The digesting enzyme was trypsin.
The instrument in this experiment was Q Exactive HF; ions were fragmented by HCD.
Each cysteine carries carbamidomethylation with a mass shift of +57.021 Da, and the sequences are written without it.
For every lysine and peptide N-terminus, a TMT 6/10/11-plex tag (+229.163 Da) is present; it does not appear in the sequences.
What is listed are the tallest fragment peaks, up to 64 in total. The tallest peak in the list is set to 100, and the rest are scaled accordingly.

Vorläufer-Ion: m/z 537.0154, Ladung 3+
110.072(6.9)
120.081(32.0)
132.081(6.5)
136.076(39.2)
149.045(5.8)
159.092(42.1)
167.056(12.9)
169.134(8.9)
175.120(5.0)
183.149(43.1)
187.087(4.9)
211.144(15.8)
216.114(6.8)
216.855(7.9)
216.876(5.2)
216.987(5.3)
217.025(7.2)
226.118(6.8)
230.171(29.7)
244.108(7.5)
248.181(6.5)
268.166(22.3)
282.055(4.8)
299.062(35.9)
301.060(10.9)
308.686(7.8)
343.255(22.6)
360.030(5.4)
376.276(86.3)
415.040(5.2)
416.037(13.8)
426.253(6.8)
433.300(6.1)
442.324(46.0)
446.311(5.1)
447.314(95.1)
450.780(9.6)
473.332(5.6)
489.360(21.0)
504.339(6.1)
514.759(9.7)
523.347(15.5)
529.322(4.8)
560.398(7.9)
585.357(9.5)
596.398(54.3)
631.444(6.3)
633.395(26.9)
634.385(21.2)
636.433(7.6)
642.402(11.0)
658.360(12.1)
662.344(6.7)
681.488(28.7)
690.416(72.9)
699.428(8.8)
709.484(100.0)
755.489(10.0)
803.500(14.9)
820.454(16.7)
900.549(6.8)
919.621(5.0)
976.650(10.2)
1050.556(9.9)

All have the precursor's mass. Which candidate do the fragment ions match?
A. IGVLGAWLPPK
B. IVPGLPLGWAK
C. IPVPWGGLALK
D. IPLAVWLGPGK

Chosen: B (IVPGLPLGWAK). The b and y ions that match come to 3 for A, 13 for B, 6 for C and 4 for D.

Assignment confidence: almost certain, 99%
Labelled peaks: 159.09 imm W; 183.15 int(LP-CO); 211.14 int(LP); 216.11 int(GW-CO); 230.17 intact tag; 244.11 int(GW); 268.17 int(PGL); 308.69 y3-NH3++; 343.26 b1; 376.28 y1; 442.32 b2; 447.31 y2; 450.78 y6++; 596.40 b4; 633.40 y3; 681.49 a5; 690.42 y4; 709.48 b5; 803.50 y5; 900.55 y6; 919.62 b7; 976.65 b8